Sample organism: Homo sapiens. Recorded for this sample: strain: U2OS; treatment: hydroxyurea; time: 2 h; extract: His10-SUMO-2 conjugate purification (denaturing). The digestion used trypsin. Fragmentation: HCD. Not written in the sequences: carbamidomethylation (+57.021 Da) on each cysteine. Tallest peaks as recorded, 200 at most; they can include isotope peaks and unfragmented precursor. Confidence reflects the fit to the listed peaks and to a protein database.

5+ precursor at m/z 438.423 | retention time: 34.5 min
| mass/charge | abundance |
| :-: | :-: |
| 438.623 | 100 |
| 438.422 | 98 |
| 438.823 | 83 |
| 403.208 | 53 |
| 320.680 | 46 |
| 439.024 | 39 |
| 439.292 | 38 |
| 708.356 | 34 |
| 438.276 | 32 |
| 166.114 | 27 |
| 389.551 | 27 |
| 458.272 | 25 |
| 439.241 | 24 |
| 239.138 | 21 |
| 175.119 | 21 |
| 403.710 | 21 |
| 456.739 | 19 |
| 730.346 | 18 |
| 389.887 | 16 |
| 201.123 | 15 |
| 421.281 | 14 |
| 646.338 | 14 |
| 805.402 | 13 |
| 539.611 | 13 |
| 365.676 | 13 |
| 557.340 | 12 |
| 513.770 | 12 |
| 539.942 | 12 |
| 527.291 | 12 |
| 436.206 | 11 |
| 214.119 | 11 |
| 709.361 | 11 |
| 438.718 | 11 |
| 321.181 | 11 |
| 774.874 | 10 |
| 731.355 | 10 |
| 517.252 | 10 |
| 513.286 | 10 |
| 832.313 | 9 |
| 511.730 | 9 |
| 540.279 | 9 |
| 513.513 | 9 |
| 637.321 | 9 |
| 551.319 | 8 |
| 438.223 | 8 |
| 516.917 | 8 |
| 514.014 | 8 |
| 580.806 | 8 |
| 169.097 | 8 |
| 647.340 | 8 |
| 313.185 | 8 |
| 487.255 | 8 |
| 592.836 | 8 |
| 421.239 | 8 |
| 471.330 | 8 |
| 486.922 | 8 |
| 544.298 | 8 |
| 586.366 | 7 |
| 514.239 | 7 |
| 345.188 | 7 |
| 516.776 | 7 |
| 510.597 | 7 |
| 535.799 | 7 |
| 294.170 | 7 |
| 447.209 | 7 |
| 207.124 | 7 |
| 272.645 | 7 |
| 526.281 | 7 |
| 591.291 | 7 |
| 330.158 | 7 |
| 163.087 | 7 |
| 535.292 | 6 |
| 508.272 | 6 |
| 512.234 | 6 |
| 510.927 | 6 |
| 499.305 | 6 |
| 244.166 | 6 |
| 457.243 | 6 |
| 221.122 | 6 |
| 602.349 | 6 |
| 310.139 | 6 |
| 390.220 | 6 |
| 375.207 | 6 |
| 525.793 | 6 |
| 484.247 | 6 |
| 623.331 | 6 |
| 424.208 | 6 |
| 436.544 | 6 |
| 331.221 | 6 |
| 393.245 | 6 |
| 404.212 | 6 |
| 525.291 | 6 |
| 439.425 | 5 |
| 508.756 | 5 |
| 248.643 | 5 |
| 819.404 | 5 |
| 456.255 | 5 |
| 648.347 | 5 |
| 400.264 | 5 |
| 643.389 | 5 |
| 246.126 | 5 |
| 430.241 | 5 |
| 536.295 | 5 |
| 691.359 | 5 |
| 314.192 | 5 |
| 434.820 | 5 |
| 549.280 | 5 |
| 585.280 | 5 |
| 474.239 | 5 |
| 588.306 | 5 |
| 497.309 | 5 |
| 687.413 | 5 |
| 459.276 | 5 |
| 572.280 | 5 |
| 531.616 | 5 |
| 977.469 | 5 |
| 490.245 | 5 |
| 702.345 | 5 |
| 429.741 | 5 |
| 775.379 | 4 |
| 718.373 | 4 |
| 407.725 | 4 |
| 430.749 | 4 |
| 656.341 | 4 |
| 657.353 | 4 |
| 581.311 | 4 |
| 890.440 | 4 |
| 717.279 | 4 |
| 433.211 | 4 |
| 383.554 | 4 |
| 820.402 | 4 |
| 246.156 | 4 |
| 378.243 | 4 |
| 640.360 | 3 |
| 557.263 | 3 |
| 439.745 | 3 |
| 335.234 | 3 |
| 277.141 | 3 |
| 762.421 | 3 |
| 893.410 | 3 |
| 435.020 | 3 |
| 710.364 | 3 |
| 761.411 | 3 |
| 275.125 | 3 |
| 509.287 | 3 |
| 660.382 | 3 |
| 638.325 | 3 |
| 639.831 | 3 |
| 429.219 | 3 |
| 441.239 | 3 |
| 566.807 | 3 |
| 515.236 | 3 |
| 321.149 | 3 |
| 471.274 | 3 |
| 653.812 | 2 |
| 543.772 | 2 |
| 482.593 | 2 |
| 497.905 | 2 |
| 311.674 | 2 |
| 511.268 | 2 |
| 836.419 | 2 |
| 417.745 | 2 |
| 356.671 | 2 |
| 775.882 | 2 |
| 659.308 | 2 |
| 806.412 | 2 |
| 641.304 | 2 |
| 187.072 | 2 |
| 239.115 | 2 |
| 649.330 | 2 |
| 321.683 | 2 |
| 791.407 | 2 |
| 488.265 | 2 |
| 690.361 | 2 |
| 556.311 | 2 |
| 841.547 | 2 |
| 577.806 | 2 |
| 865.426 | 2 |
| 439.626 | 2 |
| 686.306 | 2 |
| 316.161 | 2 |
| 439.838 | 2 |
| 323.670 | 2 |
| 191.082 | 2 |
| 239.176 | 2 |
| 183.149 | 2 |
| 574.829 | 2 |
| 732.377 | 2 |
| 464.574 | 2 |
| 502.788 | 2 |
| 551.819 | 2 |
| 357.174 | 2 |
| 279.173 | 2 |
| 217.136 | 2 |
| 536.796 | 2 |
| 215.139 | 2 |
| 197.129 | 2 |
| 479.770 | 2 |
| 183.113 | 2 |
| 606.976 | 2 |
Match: HRFMSAYEQRIEPPDRR
Confidence: almost certain
Mods: none; Elemental formula: C94H146N32O27S; Calculated mass: 2187.0756 Da; Cleavages seen: 11 of 16; Protein: Splicing factor 3A subunit 2 (SF3A2, Q15428); Location: 149-165; Species: Homo sapiens; Residues whose order the peaks leave open: H1-R2, Q9-R10, I11-E12, P13-D15
Marked peaks: 166.114 y2^2+, 175.119 y1, 221.122 b3^2+, 277.141 b2-NH3, 294.170 b2, 310.139 PPD internal, 311.674 y5-H2O^2+, 320.680 y5^2+, 321.149 b5-H2O^2+, 321.181 y5^2+ M+1, 321.683 y5^2+ M+2, 330.158 b5^2+, 331.221 y2, 356.671 b6-H2O^2+, 357.174 b6-H2O^2+ M+1, 365.676 b6^2+, 389.551 y9^3+, 389.887 y9^3+ M+1, 390.220 y9^3+ M+2, 424.208 b3-NH3, 429.219 y3-NH3, 434.820 p-H2O^5+, 435.020 p-NH3^5+, 436.206 b10^3+, 436.544 b10^3+ M+1, 438.422 p^5+, 438.623 p^5+ M+1, 438.823 p^5+ M+2, 439.024 p^5+ M+3, 441.239 b3, 447.209 b7^2+, 486.922 y11^3+, 487.255 y11^3+ M+1, 510.597 y12^3+, 510.927 y12^3+ M+1, 511.730 b8^2+, 512.234 b8^2+ M+1, 516.917 b12^3+, 517.252 b12^3+ M+1, 525.291 y4-H2O, 527.291 EQRI internal, 539.611 y13^3+, 539.942 y13^3+ M+1, 540.279 y13^3+ M+2, 572.280 b4, 623.331 y5-NH3, 639.831 y10-NH3^2+, 640.360 y5, 641.304 b5-H2O, 653.812 b10^2+, 659.308 b5, 730.346 b6, 731.355 b6 M+1, 774.874 b12^2+, 775.379 b12^2+ M+1, 775.882 b12^2+ M+2, 865.426 y14-H2O^2+, 893.410 b7